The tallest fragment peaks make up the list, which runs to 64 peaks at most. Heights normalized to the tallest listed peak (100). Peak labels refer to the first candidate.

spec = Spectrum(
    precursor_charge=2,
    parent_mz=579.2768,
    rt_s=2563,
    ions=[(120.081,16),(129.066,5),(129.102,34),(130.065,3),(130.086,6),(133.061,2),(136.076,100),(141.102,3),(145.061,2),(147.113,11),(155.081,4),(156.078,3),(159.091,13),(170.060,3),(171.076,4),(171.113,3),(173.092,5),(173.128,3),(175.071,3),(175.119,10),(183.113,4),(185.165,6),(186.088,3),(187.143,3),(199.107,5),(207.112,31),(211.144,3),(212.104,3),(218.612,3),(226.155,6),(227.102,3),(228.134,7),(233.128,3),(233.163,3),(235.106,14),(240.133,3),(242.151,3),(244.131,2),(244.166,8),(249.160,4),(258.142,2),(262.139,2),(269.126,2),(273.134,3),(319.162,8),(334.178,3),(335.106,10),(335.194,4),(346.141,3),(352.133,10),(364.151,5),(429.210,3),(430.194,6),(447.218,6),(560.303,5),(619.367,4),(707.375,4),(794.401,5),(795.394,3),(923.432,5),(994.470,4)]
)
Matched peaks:
- y1, 147.113
- y2, 262.139
- y3, 319.162
- y4, 447.218
- y5, 560.303
- y6, 707.375
- y7, 794.401
- y8, 923.432
- y9, 994.470
- b2, 235.106
- b3, 364.151
- y1-H2O, 129.102
- y1-NH3, 130.086
- y2-H2O, 244.131
- y4-H2O, 429.210
- y4-NH3, 430.194
- b3-H2O, 346.141
- a2, 207.112
- int. QG, 186.088
- int. LQ, 242.151
- imm. F, 120.081
- imm. Y, 136.076
Interpretation: YAESFLQGDK
Assignment confidence: firm, 99%
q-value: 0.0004
Protein match: Uncharacterized protein (NFIA_009190, A1D1E7)
Position in protein: 54-63
Stretches of unproven order: none

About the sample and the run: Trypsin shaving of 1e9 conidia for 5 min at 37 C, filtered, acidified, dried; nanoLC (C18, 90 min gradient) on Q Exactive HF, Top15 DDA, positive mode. Cleaved with trypsin. Which instrument? Q Exactive HF.